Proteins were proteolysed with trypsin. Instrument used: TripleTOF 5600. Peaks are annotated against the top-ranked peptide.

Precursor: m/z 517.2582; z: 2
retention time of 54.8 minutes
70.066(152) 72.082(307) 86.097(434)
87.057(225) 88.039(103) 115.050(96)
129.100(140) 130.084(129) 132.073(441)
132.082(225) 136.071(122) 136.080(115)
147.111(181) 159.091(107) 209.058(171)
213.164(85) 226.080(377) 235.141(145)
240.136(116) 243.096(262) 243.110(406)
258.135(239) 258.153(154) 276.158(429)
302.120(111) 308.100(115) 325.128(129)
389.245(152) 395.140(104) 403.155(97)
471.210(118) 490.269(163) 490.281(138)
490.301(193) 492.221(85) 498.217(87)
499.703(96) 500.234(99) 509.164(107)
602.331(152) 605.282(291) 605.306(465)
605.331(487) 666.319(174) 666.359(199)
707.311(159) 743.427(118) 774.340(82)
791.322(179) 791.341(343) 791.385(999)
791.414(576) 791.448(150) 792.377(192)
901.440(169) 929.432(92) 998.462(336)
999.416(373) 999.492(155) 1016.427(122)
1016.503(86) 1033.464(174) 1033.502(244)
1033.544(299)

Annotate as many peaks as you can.
immonium L/I at 86.097 | a1 at 87.057 | immonium D at 88.039 | y1-H2O at 129.100 | y1-NH3 at 130.084 | y1 at 147.111 | immonium W at 159.091 | b2-NH3 at 226.080 | b2 at 243.110 | y2 at 276.158 | internal-WDT at 403.155 | y4 at 490.281 | y5 at 605.306 | y6 at 791.385 | y6 isotope at 792.377 | y7-H2O at 901.440

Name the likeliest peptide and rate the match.
NQWDTIEK (very strong, 99%)